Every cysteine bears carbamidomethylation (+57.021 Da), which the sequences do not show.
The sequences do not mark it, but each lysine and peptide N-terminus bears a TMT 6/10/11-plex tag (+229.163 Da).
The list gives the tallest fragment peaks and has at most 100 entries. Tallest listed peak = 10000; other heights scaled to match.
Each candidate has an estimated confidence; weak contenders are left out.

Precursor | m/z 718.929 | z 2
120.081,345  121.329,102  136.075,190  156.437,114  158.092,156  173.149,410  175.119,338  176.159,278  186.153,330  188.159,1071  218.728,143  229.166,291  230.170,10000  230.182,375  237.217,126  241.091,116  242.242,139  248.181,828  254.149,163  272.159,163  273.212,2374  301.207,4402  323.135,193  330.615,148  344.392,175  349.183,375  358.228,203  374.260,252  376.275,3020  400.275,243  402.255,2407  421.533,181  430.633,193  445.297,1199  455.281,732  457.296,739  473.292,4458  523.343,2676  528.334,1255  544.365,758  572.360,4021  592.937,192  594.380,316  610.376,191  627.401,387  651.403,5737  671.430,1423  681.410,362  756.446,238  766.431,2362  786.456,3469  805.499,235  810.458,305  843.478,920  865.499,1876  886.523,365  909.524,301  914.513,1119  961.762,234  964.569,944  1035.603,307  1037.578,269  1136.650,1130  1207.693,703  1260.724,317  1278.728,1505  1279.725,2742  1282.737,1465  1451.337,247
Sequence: ATAVVDGAFK (high)
Theoretical neutral mass: 1435.8441 Da
Intensity explained: 76%
Backbone bonds with an ion: 9 of 9
From protein: Peroxiredoxin-2 (PRDX2, P32119)
Species: Homo sapiens
Order not fixed by the main ion series: none
Peaks accounted for: 120.081 [immonium F], 230.170 [whole tag], 254.149 [internal TAV-H2O], 272.159 [internal TAV], 273.212 [a1], 301.207 [b1], 374.260 [a2], 376.275 [y1], 402.255 [b2], 445.297 [a3], 455.281 [b3-H2O], 473.292 [b3], 523.343 [y2], 544.365 [a4], 572.360 [b4], 594.380 [y3], 651.403 [y4], 671.430 [b5], 766.431 [y5], 786.456 [b6], 843.478 [b7], 865.499 [y6], 886.523 [a8], 914.513 [b8], 964.569 [y7], 1035.603 [y8], 1136.650 [y9]

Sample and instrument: The sample was obtained from Homo sapiens. Conditions of this sample: material: lung tissue; clinical group: never-smoker lung adenocarcinoma without EGFR or ALK alteration; extract: tryptic peptides, high-pH reversed-phase fraction, global proteome; fraction: 3. Proteolytic enzyme: trypsin. Note that the data were acquired on Q Exactive with HCD fragmentation.